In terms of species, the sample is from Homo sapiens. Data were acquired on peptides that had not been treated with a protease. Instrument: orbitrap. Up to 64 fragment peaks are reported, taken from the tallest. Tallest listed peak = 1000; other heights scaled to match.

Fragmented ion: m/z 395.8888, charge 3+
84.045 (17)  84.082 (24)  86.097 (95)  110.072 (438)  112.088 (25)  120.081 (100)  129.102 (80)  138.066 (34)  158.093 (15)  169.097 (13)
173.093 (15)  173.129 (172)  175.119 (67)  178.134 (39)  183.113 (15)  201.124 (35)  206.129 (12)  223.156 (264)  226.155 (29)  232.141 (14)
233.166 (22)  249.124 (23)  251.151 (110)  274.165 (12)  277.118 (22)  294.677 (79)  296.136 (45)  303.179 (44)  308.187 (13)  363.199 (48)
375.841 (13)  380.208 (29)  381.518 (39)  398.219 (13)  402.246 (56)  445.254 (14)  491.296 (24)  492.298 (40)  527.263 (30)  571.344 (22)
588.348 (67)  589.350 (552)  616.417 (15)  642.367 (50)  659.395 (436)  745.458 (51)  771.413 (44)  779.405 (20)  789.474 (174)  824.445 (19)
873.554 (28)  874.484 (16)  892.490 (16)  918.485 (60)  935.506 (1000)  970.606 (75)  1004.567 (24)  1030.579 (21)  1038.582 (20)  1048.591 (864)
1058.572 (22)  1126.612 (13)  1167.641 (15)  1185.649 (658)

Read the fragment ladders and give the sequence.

The precursor sits at m/z 395.8888 with charge 3+, so the neutral mass is 1184.645 Da.

We read the y series from the C-terminus, starting from water plus a proton (19.018):
y1 175.119: +156.101 = R
y2 232.141: +57.022 = G
y3 303.179: +71.038 = A
y4 402.246: +99.067 = V
y6 659.395: +257.149 = a gap that fits E + K, or R + T (order open)
y8 935.506: +276.111 = a gap that fits E + F (order open)
y9 1048.591: +113.085 = L/I
Step from the final y ion to the whole peptide (MH+): 137.06 = H

b ions, from the N-terminus, starting at a proton (1.007):
b2 251.151: +250.144 = a gap that fits H + L/I (order open)
b3 398.219: +147.068 = F
b4 527.263: +129.044 = E

The steps fix HLFE[257.149 Da]VAGR, where a mass stands for residues that they leave open. I and L are not distinguished.

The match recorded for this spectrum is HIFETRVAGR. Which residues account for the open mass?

257.149 = TR (calculated 257.149)
Its calculated mass is 1184.641 Da, and the precursor gives 1184.645.

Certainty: 0.99
Peak annotations: 84.045: immonium E-H2O, 86.097: immonium L/I, 110.072: immonium H, 112.088: immonium R-NH3, 120.081: immonium F, 158.093: y(1)-NH3, 175.119: y(1), 223.156: a(2), 232.141: y(2), 249.124: internal FE-CO, 251.151: b(2), 277.118: internal FE, 303.179: y(3), 380.208: b(3)-H2O, 398.219: b(3), 402.246: y(4), 527.263: b(4), 642.367: y(6)-NH3, 659.395: y(6), 771.413: y(7)-NH3, 918.485: y(8)-NH3, 935.506: y(8), 1030.579: y(9)-H2O, 1048.591: y(9), 1185.649: parent